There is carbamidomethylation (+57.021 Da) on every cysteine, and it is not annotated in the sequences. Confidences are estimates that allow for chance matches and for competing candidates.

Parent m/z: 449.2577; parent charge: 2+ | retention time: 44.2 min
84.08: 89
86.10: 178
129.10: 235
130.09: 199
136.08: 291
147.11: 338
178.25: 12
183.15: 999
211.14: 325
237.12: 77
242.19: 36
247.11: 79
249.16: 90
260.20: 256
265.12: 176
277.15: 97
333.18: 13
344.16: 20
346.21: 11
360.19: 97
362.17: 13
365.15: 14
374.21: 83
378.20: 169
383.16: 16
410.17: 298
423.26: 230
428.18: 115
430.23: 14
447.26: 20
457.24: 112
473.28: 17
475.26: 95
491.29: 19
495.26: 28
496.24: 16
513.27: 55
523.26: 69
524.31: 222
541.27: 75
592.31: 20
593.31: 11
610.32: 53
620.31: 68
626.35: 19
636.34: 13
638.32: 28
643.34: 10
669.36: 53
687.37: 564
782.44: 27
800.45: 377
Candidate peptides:
#1 VVFEYLK, probable, 95%
PTMs: none
Molecular formula: C45H68N8O11
Monoisotopic mass: 896.5008 Da
Precursor mass error: +0.1 ppm
Share of listed intensity explained: 34%
Bond coverage: 4 of 6
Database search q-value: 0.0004
Observed mass: 896.501 Da
Identified fragments: 84.08 [immonium K-NH3] | 86.10 [immonium L/I] | 129.10 [y1-H2O+] | 130.09 [y1-NH3+] | 136.08 [immonium Y] | 147.11 [y1+] | 242.19 [y2-H2O+] | 260.20 [y2+] | 346.21 [b3+] | 423.26 [y3+] | 447.26 [a4+] | 457.24 [b4-H2O+] | 475.26 [b4+] | 610.32 [a5+] | 620.31 [b5-H2O+] | 638.32 [b5+]

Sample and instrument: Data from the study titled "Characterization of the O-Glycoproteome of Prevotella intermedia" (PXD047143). The sample analysed here came from Prevotella intermedia ATCC 25611 = DSM 20706. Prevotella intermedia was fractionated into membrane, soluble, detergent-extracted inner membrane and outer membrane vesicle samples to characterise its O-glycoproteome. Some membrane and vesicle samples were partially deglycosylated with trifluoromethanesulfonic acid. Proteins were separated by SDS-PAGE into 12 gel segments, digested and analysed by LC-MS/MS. Sample conditions: strain: ATCC 25611. The peptides result from digestion with trypsin. MS instrument: Orbitrap Fusion Lumos.